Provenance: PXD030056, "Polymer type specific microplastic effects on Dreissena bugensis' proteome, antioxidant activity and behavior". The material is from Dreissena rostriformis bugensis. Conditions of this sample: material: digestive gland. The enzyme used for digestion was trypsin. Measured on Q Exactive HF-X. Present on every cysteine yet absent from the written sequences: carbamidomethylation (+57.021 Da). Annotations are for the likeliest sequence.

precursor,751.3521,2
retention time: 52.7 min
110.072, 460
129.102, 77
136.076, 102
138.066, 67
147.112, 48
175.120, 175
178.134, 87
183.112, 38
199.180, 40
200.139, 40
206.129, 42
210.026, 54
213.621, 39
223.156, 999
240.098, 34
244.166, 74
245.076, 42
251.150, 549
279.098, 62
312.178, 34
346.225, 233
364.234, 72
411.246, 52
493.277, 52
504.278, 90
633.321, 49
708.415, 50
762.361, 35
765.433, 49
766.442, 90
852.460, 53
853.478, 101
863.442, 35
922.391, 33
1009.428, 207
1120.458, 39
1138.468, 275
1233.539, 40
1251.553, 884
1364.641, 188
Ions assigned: no assignments
Best match: no confident match